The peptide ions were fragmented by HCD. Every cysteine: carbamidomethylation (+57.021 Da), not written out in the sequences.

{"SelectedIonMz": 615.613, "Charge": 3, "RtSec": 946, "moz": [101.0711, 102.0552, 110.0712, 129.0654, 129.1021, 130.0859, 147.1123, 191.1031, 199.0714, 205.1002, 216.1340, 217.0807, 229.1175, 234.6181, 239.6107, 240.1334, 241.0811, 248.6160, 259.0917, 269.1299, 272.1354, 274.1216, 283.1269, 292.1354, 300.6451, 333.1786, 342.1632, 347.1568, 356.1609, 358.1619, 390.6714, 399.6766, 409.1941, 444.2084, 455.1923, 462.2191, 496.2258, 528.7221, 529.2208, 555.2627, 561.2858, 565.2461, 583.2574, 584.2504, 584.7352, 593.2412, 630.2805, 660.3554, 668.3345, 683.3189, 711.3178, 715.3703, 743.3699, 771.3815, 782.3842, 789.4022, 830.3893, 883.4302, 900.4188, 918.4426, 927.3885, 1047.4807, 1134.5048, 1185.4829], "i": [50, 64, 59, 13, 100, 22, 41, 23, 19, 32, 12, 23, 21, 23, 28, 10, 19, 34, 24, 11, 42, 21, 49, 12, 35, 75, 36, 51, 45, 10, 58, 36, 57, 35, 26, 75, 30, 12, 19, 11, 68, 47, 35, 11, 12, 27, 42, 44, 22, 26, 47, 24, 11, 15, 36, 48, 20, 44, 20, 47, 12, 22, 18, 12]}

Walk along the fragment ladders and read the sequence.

The precursor at m/z 615.613 with charge 3+ has a neutral mass of 1843.817 Da.

y series, reading in from the C-terminus, initial value water plus a proton (19.018):
y1 147.1123: +128.0945 = K
y(n) 333.1786: +186.0663 = a mass that would fit W, or A + D, or E + G
y(n) 462.2191: +129.0405 = E
y(n) 561.2858: +99.0667 = V
y(n) 660.3554: +99.0696 = V
y(n) 789.4022: +129.0468 = E
y(n) 918.4426: +129.0404 = E
y(n) 1047.4807: +129.0381 = E
y(n) 1134.5048: +87.0241 = S
MH+ exceeds the last y ion by 710.32, corresponding to a gap, not read here

We read the b series from the N-terminus, starting from a proton (1.007):
b2 272.1354: +271.1281 = a mass that would fit D + R
b3 409.1941: +137.0587 = H
b4 496.2258: +87.0317 = S
b5 583.2574: +87.0316 = S
b6 711.3178: +128.0604 = Q
b8 927.3885: +216.0707 = a mass that would fit D + T, or E + S
b10 1185.4829: +258.0944 = maybe E + E

These steps get as far as {271.1281}HSSQSEEEVVE{186.0663}K, leaving the gaps open.

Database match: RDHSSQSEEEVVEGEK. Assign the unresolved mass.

271.1281: RD, 271.128 by calculation
186.0663: GE, 186.064 by calculation
Its calculated mass is 1843.818 Da, and the precursor gives 1843.817.

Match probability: 0.99
Fragment matches: immonium Q = 101.0711, immonium E = 102.0552, immonium H = 110.0712, y_1-H2O = 129.1021, y_1-NH3 = 130.0859, y_1 = 147.1123, internal SE-H2O = 199.0714, b_3²⁺ = 205.1002, internal SE = 217.0807, internal EV = 229.1175, b_4-H2O²⁺ = 239.6107, internal EE-H2O = 241.0811, b_4²⁺ = 248.6160, internal EE = 259.0917, b_2 = 272.1354, b_5-H2O²⁺ = 283.1269, b_5²⁺ = 292.1354, y_3 = 333.1786, b_6-H2O²⁺ = 347.1568, b_6²⁺ = 356.1609, internal EEV = 358.1619, b_7-H2O²⁺ = 390.6714, b_7²⁺ = 399.6766, b_3 = 409.1941, y_4-H2O = 444.2084, b_8-H2O²⁺ = 455.1923, y_4 = 462.2191, b_4 = 496.2258, b_9²⁺ = 528.7221, a_5 = 555.2627, y_5 = 561.2858, b_5-H2O = 565.2461, b_5 = 583.2574, b_10-NH3²⁺ = 584.7352, b_10²⁺ = 593.2412, y_6 = 660.3554, a_6 = 683.3189, b_6 = 711.3178, y_7-H2O = 771.3815, y_7 = 789.4022, y_8-H2O = 900.4188, y_8 = 918.4426, b_8 = 927.3885, y_9 = 1047.4807, y_10 = 1134.5048, b_10 = 1185.4829